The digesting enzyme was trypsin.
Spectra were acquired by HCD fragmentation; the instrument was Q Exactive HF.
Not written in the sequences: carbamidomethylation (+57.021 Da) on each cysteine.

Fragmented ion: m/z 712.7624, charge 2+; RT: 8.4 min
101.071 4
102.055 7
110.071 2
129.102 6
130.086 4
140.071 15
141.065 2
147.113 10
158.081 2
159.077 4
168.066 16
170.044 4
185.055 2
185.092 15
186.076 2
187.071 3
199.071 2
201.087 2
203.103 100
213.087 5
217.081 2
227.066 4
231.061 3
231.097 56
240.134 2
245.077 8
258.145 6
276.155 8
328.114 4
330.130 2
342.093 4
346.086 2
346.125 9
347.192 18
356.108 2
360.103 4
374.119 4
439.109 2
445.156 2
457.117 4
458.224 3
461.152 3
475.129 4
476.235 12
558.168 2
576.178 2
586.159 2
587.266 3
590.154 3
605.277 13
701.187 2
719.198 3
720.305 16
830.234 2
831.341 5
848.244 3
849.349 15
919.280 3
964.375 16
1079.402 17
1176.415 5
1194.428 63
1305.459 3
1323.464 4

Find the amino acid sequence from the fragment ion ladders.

The precursor at m/z 712.7624 with charge 2+ has a neutral mass of 1423.510 Da.

y series (read from the C-terminus; start 19.018, water plus a proton):
y1 147.113: +128.095 = K
y2 276.155: +129.042 = E
y3 347.192: +71.037 = A
y4 476.235: +129.043 = E
y5 605.277: +129.042 = E
y6 720.305: +115.028 = D
y7 849.349: +129.044 = E
y8 964.375: +115.026 = D
y9 1079.402: +115.027 = D
y10 1194.428: +115.026 = D
y11 1323.464: +129.036 = E
MH+ exceeds the last y ion by 101.05, corresponding to T

b-ion ladder, read starting at the N-terminus, from a single proton (1.007):
b2 231.097: +230.090 = perhaps E + T, or M + V (order unknown)
b3 346.125: +115.028 = D
b4 461.152: +115.027 = D
b5 576.178: +115.026 = D

Match: TEDDDEDEEAEK, calculated mass 1423.511 Da.

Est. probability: 99%
Explained peaks: 102.055 [Imm-E], 129.102 [y_1-H2O], 130.086 [y_1-NH3], 147.113 [y_1], 201.087 [int. EA], 203.103 [a_2], 213.087 [b_2-H2O], 217.081 [int. ED-CO], 227.066 [int. ED-H2O], 231.061 [int. DD], 231.097 [b_2], 245.077 [int. ED], 258.145 [y_2-H2O], 276.155 [y_2], 328.114 [b_3-H2O], 330.130 [int. EEA], 342.093 [int. EDD-H2O], 346.086 [int. DDD], 346.125 [b_3], 347.192 [y_3], 356.108 [int. EDE-H2O], 360.103 [int. EDD], 374.119 [int. EDE], 445.156 [int. DEEA], 458.224 [y_4-H2O], 461.152 [b_4], 475.129 [int. EDDD], 476.235 [y_4], 558.168 [b_5-H2O], 576.178 [b_5], 587.266 [y_5-H2O], 605.277 [y_5], 720.305 [y_6], 831.341 [y_7-H2O], 849.349 [y_7], 964.375 [y_8], 1079.402 [y_9], 1176.415 [y_10-H2O], 1194.428 [y_10], 1305.459 [y_11-H2O], 1323.464 [y_11]